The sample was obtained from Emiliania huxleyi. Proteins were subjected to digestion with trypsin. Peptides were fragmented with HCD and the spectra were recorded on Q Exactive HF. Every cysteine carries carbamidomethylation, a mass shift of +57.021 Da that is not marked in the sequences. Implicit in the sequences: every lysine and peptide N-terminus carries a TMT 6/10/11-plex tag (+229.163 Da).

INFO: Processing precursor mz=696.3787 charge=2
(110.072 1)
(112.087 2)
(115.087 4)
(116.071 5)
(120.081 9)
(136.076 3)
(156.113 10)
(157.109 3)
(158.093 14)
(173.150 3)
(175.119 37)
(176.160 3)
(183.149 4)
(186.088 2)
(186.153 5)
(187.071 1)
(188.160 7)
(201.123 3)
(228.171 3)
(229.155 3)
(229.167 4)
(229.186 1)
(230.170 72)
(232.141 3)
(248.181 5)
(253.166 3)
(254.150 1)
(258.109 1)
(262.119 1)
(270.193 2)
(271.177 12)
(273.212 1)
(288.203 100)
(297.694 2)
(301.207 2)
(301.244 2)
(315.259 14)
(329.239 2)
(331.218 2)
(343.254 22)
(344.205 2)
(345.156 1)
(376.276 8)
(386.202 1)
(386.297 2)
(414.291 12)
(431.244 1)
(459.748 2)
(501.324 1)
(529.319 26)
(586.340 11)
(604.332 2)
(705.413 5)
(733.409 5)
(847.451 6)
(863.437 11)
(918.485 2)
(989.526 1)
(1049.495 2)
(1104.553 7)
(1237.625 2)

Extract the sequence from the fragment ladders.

The 2+ precursor at m/z 696.3787 corresponds to a neutral mass of 1390.743 Da.

Take water plus a proton (19.018) as the start and read the y series from the C-terminus:
y1 175.119: +156.101 = R
y2 288.203: +113.084 = L/I
y? 863.437: +575.234 = a gap that this step does not resolve
y? 1049.495: +186.058 = tentatively A + D, or E + G, order unknown
Interval from the last y ion to the full peptide (MH+): 342.26 = L/I with the terminal +229.16

b series | from N-terminus | start H+ (1.007):
b1 343.254: +342.247 = L/I with the terminal +229.16
b2 414.291: +71.037 = A
b3 529.319: +115.028 = D
b4 586.340: +57.021 = G
b5 733.409: +147.069 = F
b6 847.451: +114.042 = N
b7 918.485: +71.034 = A
b8 989.526: +71.041 = A
b9 1104.553: +115.027 = D
Taking water and the last b ion from MH+ leaves 269.19 = tentatively L/I + R, order unknown

This spectrum was matched to LADGFNAADLR, which has a computed mass of 1390.741 Da. The masses do not tell L from I, so that choice is not read from the ladders.

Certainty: very strong
Ions assigned: imm(R-NH3) (112.087) | imm(F) (120.081) | y1-H2O (157.109) | y1-NH3 (158.093) | y1 (175.119) | internal NA (186.088) | internal AD (187.071) | cleaved tag (230.170) | internal AAD (258.109) | internal FN (262.119) | y2-H2O (270.193) | y2-NH3 (271.177) | y2 (288.203) | a1 (315.259) | b1 (343.254) | y3-NH3 (386.202) | a2 (386.297) | b2 (414.291) | a3 (501.324) | b3 (529.319) | b4 (586.340) | a5 (705.413) | b5 (733.409) | b6 (847.451) | y8 (863.437) | b7 (918.485) | b8 (989.526) | y10 (1049.495) | b9 (1104.553)